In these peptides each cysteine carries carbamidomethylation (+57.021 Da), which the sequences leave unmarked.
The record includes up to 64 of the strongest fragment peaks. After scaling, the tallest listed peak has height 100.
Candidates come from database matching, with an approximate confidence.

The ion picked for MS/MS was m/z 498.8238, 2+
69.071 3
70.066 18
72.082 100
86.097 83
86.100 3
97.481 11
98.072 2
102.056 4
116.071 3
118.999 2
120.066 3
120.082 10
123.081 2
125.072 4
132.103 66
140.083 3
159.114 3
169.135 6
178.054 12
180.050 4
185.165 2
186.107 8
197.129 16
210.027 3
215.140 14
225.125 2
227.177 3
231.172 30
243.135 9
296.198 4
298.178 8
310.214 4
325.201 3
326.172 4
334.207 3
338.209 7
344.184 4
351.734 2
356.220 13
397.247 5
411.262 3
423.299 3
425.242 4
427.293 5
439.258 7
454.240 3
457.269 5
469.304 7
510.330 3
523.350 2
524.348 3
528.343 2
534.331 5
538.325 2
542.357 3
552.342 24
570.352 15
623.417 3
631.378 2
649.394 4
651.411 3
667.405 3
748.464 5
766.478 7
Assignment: ELLLTPVVI
Est. probability: 0.99
Modifications: none
Calculated mass: 995.6267 Da
Mass error: +6.4 ppm
Intensity explained: 77%
Backbone bonds with an ion: 7 of 8
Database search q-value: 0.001
Termini: one end was not made by the enzyme
Stretches of unproven order: E1-L2
Assigned peaks:
70.066  imm(P)
72.082  imm(V)
86.097  imm(L/I)
102.056  a(1)
132.103  y(1)
169.135  int(PV-CO)
197.129  int(PV)
215.140  a(2)
225.125  b(2)-H2O
227.177  int(LL)
231.172  y(2)
243.135  b(2)
296.198  int(PVV)
298.178  int(TPV)
338.209  b(3)-H2O
356.220  b(3)
397.247  int(TPVV)
411.262  int(LTPV)
427.293  y(4)
469.304  b(4)
510.330  y(5)-H2O
528.343  y(5)
542.357  a(5)
552.342  b(5)-H2O
570.352  b(5)
623.417  y(6)-H2O
649.394  b(6)-H2O
667.405  b(6)
748.464  b(7)-H2O
766.478  b(7)

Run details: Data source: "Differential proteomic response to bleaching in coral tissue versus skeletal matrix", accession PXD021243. Experimental condition: organism: Montipora capitata; material: skeletal matrix; treatment: non-bleached. Enzyme used for proteolysis: trypsin. These are HCD spectra acquired on Q Exactive.